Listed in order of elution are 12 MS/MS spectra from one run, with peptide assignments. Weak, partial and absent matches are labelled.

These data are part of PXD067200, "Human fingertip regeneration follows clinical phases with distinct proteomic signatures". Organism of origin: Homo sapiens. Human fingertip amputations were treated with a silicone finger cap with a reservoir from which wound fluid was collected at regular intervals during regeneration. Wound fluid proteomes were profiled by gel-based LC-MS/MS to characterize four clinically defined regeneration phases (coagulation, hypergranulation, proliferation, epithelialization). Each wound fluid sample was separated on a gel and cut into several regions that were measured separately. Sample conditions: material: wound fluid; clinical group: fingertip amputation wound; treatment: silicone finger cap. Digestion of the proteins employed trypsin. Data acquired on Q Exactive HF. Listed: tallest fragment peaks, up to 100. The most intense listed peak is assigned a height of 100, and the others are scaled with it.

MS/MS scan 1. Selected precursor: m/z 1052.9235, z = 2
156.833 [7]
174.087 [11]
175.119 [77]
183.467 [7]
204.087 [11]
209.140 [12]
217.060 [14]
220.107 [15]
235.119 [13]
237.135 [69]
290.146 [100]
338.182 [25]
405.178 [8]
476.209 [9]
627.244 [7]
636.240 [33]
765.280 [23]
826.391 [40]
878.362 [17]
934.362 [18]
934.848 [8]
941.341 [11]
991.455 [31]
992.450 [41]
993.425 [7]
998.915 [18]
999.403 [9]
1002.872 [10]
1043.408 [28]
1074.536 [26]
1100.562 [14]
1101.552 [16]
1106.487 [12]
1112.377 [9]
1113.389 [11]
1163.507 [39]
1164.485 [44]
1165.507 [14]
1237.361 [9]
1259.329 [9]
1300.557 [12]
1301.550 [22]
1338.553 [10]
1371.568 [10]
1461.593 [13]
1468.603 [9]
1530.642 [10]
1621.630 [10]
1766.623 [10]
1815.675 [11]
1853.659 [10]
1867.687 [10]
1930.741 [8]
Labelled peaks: 175.119 [y(1)], 209.140 [a(2)], 237.135 [b(2)], 290.146 [y(2)], 405.178 [y(3)], 476.209 [y(4)], 627.244 [b(5)-18], 636.240 [y(5)], 765.280 [y(6)], 878.362 [y(7)], 934.848 [y(15)^2], 991.455 [y(8)], 1106.487 [y(9)], 1163.507 [y(10)], 1300.557 [y(11)], 1815.675 [b(15)], 1930.741 [b(16)]
Possible peptides:
#1 VHKEC(triox)C(cam)HGDLLEC(cam)ADDR - fairly confident
Modifications: trioxidation on C5, carbamidomethylation on C6 and carbamidomethylation on C13
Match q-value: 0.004
Species: Bos taurus
Order taken from the database: V1-H2, K3-C6

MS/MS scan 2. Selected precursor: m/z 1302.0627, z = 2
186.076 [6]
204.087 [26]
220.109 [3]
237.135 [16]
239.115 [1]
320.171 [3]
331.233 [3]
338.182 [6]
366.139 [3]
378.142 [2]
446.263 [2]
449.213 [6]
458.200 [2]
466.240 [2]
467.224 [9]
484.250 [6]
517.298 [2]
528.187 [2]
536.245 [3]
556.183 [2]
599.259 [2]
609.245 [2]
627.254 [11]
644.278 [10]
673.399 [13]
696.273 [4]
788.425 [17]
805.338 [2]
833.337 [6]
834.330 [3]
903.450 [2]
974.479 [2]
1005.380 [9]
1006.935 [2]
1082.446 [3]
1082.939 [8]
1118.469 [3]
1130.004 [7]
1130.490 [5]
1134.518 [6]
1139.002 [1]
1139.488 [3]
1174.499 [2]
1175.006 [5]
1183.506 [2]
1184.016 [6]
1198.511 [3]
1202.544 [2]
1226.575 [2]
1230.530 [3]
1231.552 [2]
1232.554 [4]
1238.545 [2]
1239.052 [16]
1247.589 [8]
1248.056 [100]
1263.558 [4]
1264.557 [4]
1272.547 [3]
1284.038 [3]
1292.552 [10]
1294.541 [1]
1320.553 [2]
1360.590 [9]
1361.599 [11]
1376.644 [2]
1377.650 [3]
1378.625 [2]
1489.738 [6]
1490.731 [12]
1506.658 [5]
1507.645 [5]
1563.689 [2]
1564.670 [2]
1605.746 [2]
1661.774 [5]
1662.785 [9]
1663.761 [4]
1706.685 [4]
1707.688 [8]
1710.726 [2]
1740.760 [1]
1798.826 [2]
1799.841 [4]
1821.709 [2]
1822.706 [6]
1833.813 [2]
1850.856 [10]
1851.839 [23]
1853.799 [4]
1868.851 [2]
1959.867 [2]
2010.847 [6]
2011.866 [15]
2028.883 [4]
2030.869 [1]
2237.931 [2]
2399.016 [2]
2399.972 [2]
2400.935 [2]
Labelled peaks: 237.135 [b(2)], 331.233 [y(3)], 446.263 [y(4)], 517.298 [y(5)], 627.254 [b(5)-18], 673.399 [y(6)], 788.425 [y(7)], 903.450 [y(8)], 974.479 [y(9)], 1134.518 [y(10)], 1175.006 [y(20)-18^2], 1184.016 [y(20)^2], 1263.558 [y(11)], 1264.557 [y(11)+i], 1376.644 [y(12)], 1377.650 [y(12)+i], 1489.738 [y(13)], 1661.774 [y(15)], 1662.785 [y(15)+i], 1798.826 [y(16)], 1799.841 [y(16)+i]
Possible peptides:
#1 VHKEC(triox)C(cam)HGDLLEC(cam)ADDRADLAK - fairly confident
Modifications: trioxidation on C5, carbamidomethylation on C6 and carbamidomethylation on C13
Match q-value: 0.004
Species: Bos taurus
Order taken from the database: V1-H2, K3-C6, G8-D9, L20-K22

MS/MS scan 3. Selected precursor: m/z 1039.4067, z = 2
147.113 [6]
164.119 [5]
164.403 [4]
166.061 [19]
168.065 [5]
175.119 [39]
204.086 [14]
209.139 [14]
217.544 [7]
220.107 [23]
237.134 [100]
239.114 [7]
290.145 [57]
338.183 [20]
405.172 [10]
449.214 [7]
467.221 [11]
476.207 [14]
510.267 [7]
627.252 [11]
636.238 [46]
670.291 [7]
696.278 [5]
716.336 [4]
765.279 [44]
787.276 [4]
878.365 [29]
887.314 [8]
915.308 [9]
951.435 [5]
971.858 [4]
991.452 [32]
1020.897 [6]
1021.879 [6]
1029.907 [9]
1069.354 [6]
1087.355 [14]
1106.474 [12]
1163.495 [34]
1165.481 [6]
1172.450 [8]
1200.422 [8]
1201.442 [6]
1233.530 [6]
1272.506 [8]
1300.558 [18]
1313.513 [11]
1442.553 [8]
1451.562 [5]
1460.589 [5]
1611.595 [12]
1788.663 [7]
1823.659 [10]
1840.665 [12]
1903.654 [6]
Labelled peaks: 175.119 [y(1)], 209.139 [a(2)], 237.134 [b(2)], 239.114 [internal-HT], 290.145 [y(2)], 338.183 [b(3)], 405.172 [y(3)], 449.214 [b(4)-18], 467.221 [b(4)], 476.207 [y(4)], 627.252 [b(5)], 636.238 [y(5)], 765.279 [y(6)], 878.365 [y(7)], 887.314 [a(7)], 915.308 [b(7)], 991.452 [y(8)], 1069.354 [b(9)-18], 1087.355 [b(9)], 1106.474 [y(9)], 1163.495 [y(10)], 1172.450 [a(10)], 1200.422 [b(10)], 1300.558 [y(11)], 1313.513 [b(11)], 1442.553 [b(12)], 1451.562 [y(12)], 1611.595 [y(13)], 1788.663 [b(15)], 1823.659 [y(15)-18], 1903.654 [b(16)]
Possible peptides:
#1 VHTEC(cam)C(triox)HGDLLEC(cam)ADDR - fairly confident
Modifications: carbamidomethylation on C5, trioxidation on C6 and carbamidomethylation on C13
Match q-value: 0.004
Species: Homo sapiens
Order taken from the database: V1-H2

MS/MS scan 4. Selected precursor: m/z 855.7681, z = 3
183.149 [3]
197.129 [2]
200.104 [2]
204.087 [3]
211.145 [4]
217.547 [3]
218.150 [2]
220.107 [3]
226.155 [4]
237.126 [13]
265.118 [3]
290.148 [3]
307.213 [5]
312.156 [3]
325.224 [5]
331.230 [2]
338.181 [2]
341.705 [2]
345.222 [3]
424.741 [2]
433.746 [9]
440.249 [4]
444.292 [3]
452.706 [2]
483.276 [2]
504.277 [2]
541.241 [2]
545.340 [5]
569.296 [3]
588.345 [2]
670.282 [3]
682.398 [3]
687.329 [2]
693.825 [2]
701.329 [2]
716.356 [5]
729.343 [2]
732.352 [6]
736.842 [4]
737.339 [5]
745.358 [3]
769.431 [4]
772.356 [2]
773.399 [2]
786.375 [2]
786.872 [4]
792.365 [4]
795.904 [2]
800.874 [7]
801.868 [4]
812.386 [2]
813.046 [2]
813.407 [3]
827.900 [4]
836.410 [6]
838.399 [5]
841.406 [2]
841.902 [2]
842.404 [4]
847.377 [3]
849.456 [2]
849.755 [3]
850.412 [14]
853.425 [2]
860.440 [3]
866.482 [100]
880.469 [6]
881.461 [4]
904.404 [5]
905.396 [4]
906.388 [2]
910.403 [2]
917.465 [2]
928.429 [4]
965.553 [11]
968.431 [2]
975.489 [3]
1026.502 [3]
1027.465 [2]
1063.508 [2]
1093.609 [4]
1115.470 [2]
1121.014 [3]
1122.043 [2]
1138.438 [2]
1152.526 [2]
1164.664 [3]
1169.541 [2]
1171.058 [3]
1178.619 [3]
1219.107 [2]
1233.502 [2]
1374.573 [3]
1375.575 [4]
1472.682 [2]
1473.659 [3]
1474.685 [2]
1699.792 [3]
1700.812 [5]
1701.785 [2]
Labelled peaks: 197.129 [internal-PV], 200.104 [internal-AQ], 226.155 [b(2)], 307.213 [b(3)-18], 312.156 [internal-PVD], 325.224 [b(3)], 338.181 [internal-H(ox)LA], 341.705 [y(6)^2], 345.222 [y(3)], 424.741 [y(8)-18^2], 433.746 [y(8)^2], 440.249 [b(4)], 444.292 [y(4)], 483.276 [y(9)^2], 545.340 [y(5)], 569.296 [b(5)], 682.398 [y(6)], 701.329 [b(11)^2], 732.352 [b(6)], 736.842 [b(12)^2], 737.339 [b(12)^2+i], 769.431 [y(7)], 792.365 [b(13)-17^2], 795.904 [y(14)^2], 800.874 [b(13)^2], 841.406 [b(14)-18^2], 841.902 [b(14)-17^2], 842.404 [b(14)-17^2+i], 849.456 [y(8)-17], 849.755 [prec-18^3], 850.412 [b(14)^2], 853.425 [y(15)^2], 860.440 [b(7)], 866.482 [y(8)], 917.465 [y(16)^2], 965.553 [y(9)], 975.489 [b(8)], 1063.508 [y(18)^2], 1093.609 [y(10)], 1164.664 [y(11)], 1219.107 [y(21)^2], 1472.682 [b(12)], 1699.792 [b(14)]
Possible peptides:
#1 KPVDEYKDC(cam)H(ox)LAQVPSHTVVAR - leaning

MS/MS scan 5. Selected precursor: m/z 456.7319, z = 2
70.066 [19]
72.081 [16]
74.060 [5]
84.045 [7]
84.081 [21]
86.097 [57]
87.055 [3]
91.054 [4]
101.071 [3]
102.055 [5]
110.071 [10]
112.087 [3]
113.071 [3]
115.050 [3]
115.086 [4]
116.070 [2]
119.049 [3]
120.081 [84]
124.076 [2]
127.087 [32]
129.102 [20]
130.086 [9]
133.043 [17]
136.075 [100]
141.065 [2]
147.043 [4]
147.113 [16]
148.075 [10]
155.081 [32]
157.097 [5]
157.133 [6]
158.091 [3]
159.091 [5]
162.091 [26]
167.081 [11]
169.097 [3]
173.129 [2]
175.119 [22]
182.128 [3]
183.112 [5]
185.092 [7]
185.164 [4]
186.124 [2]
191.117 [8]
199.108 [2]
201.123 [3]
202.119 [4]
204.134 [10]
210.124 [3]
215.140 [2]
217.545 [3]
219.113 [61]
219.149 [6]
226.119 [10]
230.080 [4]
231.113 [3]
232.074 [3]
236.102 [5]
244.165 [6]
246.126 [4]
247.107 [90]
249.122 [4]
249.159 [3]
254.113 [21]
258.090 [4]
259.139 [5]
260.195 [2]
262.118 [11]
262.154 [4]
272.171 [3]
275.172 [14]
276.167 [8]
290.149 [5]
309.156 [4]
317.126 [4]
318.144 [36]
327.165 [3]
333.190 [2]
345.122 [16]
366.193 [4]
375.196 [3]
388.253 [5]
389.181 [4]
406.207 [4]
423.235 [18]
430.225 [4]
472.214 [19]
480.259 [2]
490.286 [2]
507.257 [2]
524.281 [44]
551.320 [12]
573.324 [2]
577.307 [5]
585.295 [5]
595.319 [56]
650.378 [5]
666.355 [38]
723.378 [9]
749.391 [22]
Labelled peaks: 74.060 [imm. T], 112.087 [imm. R-17], 120.081 [imm. F], 136.075 [imm. Y], 158.091 [y(1)-17], 162.091 [a(1)], 175.119 [y(1)], 219.113 [a(2)], 231.113 [internal-TF-18], 247.107 [b(2)], 249.122 [internal-TF], 259.139 [y(2)-17], 276.167 [y(2)], 290.149 [a(3)], 318.144 [b(3)], 389.181 [b(4)], 406.207 [y(3)-17], 423.235 [y(3)], 472.214 [b(5)-18], 507.257 [y(4)-17], 524.281 [y(4)], 577.307 [y(5)-18], 595.319 [y(5)], 666.355 [y(6)], 723.378 [y(7)]
Possible peptides:
#1 (+26)-YGAATFTR - fairly confident
Modifications: an acetaldehyde adduct on the N-terminus
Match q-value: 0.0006
Order taken from the database: none

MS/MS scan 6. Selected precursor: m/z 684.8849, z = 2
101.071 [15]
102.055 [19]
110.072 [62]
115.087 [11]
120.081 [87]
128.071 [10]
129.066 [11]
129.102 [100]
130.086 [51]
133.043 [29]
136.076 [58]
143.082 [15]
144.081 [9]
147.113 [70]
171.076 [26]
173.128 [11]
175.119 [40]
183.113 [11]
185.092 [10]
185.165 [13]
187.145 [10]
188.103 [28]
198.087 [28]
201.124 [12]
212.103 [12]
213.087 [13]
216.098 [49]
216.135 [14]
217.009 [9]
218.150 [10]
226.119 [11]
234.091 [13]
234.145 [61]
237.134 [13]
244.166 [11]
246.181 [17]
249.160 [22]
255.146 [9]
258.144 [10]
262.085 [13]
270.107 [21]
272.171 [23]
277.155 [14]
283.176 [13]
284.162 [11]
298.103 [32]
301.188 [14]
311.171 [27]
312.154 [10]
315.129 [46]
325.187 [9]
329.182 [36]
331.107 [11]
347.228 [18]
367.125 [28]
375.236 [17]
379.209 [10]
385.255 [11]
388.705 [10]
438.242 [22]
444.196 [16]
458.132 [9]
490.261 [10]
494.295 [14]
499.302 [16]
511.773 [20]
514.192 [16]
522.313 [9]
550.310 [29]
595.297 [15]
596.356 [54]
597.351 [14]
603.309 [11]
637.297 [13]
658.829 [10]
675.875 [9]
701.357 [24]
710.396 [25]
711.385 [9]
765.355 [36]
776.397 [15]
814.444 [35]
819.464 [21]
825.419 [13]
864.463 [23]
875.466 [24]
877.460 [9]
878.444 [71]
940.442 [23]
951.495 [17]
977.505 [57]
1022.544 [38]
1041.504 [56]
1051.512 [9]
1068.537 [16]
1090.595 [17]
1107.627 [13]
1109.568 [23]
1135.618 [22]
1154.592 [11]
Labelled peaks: 102.055 [imm. E], 110.072 [imm. H], 120.081 [imm. F], 129.102 [y(1)-18], 130.086 [y(1)-17], 147.113 [y(1)], 216.135 [y(2)-18], 234.145 [y(2)], 272.171 [a(2)], 347.228 [y(3)], 388.705 [b(6)^2], 438.242 [b(7)^2], 494.295 [y(4)], 511.773 [b(8)^2], 522.313 [a(4)], 550.310 [b(4)], 603.309 [b(10)-17^2], 675.875 [prec-18^2], 776.397 [b(6)], 819.464 [y(7)], 875.466 [b(7)], 1022.544 [b(8)], 1107.627 [a(9)], 1135.618 [b(9)]
Possible peptides:
#1 (ac)-RTHLPEVFLSK - doubtful

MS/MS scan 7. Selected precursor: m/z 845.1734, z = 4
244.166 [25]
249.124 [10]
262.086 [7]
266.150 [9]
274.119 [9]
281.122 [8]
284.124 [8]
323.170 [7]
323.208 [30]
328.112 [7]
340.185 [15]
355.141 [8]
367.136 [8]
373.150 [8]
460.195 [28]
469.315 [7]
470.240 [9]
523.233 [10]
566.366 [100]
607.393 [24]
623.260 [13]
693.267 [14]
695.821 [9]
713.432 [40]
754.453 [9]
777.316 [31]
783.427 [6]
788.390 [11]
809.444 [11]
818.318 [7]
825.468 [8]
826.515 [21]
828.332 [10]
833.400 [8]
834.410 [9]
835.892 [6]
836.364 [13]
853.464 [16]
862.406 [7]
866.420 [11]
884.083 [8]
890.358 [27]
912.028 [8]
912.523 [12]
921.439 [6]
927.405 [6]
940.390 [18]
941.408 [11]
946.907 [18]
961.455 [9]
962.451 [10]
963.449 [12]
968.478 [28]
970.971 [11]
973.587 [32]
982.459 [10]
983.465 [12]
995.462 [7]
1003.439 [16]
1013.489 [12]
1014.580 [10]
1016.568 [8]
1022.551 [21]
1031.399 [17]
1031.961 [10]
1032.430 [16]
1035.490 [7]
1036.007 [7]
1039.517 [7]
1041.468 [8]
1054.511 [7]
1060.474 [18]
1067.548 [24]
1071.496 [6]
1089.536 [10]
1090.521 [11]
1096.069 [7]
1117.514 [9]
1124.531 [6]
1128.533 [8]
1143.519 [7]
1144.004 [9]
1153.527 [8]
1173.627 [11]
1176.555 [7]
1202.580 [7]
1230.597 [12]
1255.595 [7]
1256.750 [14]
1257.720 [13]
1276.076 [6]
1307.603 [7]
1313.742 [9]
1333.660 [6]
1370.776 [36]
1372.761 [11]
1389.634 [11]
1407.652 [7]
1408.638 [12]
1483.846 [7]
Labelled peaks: nothing assigned
Possible peptides: unassigned

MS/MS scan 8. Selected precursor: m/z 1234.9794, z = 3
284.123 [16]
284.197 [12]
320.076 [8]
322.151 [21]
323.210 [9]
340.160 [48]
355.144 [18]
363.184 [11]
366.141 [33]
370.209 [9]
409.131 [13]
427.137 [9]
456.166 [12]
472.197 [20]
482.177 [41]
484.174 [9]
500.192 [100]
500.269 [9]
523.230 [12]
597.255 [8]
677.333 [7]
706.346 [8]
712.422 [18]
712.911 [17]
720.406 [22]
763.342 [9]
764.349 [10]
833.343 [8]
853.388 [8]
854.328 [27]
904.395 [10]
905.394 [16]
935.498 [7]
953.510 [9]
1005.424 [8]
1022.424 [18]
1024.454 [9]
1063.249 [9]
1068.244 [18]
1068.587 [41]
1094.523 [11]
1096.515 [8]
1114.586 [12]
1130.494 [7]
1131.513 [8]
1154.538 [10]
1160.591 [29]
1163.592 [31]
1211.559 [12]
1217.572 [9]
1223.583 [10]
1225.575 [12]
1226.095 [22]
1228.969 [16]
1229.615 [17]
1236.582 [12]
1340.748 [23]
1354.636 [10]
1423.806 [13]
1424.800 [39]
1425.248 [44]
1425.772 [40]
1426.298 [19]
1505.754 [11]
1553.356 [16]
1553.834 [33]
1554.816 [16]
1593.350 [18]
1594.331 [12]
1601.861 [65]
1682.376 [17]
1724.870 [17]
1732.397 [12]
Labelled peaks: 284.197 [internal-LLG], 322.151 [b(3)-18], 340.160 [b(3)], 355.144 [internal-C(cam)PP], 472.197 [a(4)], 482.177 [b(4)-18], 500.192 [b(4)], 523.230 [internal-PPC(cam)PA], 597.255 [b(5)], 712.911 [y(12)^2], 720.406 [y(6)], 854.328 [b(7)], 1022.424 [b(9)], 1228.969 [prec-18^3], 1425.772 [b(26)-18^2], 1553.834 [y(28)^2], 1593.350 [y(29)-18^2], 1682.376 [y(30)^2]
Possible peptides:
#1 THTC(cam)PPC(cam)PAPELLGGPSVFLFPPKPK(me3)DTLMISR - doubtful
#2 THTC(cam)PPC(cam)PAPELLGGPSVFLFPPK(me3)PKDTLMISR - doubtful
The doubt is over which residue is modified.

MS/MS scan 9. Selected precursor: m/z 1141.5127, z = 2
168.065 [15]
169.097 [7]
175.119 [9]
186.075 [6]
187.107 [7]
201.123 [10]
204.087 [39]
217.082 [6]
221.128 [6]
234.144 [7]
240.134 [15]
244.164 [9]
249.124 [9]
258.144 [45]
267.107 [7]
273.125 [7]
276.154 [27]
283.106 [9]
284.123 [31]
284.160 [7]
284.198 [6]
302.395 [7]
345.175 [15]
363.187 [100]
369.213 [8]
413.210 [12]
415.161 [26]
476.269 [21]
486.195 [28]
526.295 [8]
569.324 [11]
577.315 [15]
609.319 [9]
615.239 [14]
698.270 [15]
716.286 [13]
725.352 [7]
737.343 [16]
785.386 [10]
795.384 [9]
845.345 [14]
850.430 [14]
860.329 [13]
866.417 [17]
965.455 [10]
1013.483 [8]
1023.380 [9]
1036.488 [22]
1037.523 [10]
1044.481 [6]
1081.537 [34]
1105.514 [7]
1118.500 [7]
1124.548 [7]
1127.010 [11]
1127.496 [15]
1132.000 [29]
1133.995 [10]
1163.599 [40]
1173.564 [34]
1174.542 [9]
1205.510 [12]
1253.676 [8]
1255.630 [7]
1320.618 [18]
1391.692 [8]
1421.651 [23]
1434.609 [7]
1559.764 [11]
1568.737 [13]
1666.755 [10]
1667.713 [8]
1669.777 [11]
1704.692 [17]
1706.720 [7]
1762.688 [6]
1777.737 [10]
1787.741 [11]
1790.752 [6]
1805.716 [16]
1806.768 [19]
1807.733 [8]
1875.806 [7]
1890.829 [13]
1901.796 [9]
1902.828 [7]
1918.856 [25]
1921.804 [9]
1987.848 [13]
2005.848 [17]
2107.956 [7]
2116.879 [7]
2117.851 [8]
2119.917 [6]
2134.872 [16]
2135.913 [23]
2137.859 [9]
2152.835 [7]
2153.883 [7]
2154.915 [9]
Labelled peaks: 249.124 [a(2)], 258.144 [y(2)-18], 276.154 [y(2)], 345.175 [y(3)-18], 363.187 [y(3)], 476.269 [y(4)], 577.315 [y(5)], 615.239 [b(10)-17^2], 737.343 [y(6)], 850.430 [y(7)], 965.455 [y(8)], 1036.488 [y(9)], 1173.564 [y(10)], 1320.618 [y(11)], 1421.651 [y(12)], 1568.737 [y(13)], 1669.777 [y(14)], 1901.796 [b(16)-18], 1987.848 [y(17)-18], 2117.851 [b(18)-18], 2135.913 [b(18)]
Possible peptides:
#1 EFNAETFTFHADIC(cam)TLSEK plus a sodium ion in place of a proton (+21.982 Da), site not determined - fairly confident
Species: Homo sapiens

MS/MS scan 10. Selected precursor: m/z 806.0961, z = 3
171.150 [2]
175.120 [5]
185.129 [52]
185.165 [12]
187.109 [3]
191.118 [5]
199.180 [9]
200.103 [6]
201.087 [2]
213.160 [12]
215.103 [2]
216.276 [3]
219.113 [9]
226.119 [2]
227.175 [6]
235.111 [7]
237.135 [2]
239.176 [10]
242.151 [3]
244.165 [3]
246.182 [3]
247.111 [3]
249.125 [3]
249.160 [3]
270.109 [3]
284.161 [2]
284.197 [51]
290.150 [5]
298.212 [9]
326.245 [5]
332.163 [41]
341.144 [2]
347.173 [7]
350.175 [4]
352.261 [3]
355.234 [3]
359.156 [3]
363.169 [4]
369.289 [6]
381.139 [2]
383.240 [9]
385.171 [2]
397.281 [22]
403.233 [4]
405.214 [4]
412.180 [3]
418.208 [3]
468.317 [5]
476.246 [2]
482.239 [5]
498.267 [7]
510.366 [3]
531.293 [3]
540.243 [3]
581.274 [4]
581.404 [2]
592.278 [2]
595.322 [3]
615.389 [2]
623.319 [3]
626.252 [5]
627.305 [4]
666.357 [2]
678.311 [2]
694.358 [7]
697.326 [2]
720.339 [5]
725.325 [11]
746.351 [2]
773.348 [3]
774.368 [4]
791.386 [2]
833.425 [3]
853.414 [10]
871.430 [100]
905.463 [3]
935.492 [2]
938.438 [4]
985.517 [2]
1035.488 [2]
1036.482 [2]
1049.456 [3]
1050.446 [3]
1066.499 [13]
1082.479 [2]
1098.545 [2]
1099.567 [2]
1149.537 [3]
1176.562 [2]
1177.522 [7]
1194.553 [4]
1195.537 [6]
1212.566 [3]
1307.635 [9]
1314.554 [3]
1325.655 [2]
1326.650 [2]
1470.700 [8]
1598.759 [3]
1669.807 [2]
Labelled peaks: nothing assigned
Possible peptides: unknown

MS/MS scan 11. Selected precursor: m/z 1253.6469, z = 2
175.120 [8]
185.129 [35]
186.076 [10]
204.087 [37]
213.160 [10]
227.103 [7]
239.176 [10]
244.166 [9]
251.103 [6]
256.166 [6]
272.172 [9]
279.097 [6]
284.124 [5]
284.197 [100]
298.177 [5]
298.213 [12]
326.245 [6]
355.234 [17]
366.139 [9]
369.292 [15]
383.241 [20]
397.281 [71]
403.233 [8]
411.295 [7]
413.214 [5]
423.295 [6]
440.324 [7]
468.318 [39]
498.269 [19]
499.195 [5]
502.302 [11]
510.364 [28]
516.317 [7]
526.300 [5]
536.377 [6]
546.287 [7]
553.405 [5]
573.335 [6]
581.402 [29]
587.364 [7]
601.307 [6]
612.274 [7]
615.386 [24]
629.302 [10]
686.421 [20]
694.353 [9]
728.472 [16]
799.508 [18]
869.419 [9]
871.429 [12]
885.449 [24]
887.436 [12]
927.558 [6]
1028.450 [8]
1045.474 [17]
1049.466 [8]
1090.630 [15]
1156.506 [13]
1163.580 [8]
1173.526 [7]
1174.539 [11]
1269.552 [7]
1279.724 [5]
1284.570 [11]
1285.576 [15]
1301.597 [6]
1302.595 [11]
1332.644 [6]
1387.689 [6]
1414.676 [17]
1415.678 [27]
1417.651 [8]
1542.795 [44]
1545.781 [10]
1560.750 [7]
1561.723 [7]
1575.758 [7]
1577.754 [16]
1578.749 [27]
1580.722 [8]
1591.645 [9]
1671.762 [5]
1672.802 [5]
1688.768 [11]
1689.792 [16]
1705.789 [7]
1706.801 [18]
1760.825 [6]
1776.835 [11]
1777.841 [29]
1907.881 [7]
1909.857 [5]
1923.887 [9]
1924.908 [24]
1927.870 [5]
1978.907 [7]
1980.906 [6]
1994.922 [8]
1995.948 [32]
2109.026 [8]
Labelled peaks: 383.241 [y(3)], 526.300 [y(4)], 885.449 [y(7)], 1028.450 [y(8)-17], 1045.474 [y(8)], 1156.506 [y(9)-17], 1173.526 [y(9)], 1284.570 [y(10)-17], 1285.576 [y(10)-17+i], 1301.597 [y(10)], 1414.676 [y(11)], 1415.678 [y(11)+i], 1577.754 [y(12)], 1578.749 [y(12)+i], 1688.768 [y(13)-17], 1705.789 [y(13)]
Possible peptides:
#1 GLVLIAFSQYLQQC(cam)PFDE(me)HVK - doubtful

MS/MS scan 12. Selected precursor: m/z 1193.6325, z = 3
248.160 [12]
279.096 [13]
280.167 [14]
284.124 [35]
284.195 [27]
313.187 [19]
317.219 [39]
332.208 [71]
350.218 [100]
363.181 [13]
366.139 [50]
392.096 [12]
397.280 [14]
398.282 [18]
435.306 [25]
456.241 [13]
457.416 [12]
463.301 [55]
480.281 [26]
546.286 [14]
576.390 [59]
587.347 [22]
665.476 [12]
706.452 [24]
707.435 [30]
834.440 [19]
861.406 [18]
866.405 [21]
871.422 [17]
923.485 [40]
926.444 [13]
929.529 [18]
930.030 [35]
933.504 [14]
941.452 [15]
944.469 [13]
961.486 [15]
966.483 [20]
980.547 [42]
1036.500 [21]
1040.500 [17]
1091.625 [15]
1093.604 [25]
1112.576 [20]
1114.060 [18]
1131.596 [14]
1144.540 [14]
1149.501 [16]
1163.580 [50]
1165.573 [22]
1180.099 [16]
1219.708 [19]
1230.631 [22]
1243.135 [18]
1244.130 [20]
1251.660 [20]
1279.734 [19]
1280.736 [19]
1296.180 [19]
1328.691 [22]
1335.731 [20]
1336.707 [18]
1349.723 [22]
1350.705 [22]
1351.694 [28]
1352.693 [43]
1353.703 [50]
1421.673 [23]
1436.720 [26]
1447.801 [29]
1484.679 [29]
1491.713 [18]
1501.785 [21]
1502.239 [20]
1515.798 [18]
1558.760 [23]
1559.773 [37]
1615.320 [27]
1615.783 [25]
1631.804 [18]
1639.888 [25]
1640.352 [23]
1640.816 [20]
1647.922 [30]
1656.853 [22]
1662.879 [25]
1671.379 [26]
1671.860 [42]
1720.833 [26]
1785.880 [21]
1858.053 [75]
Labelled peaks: 317.219 [y(3)], 332.208 [b(3)-18], 350.218 [b(3)], 435.306 [a(4)], 463.301 [b(4)], 480.281 [y(4)], 576.390 [b(5)], 706.452 [y(6)], 707.435 [b(6)], 861.406 [b(16)^2], 923.485 [b(8)], 929.529 [y(16)^2], 930.030 [y(16)^2+i], 966.483 [b(18)^2], 1093.604 [b(10)], 1114.060 [b(21)-18^2], 1219.708 [y(10)], 1328.691 [y(24)^2], 1436.720 [y(26)^2], 1447.801 [y(12)], 1502.239 [y(27)^2], 1558.760 [y(28)^2], 1615.320 [y(29)^2], 1631.804 [b(29)^2], 1647.922 [y(14)], 1662.879 [y(30)-18^2], 1671.860 [y(30)^2], 1858.053 [y(16)]
Possible peptides:
#1 HVIILMTDGLHN(deam)M(ox)GGDPITVIDEIRDLLYIGK - leaning
#2 HVIILMTDGLHNM(ox)GGDPITVIDEIRDLLYIGK selected as M+1 - doubtful
#3 HVIILMTDGLH(ox)N(deam)MGGDPITVIDEIRDLLYIGK - doubtful
Species: Homo sapiens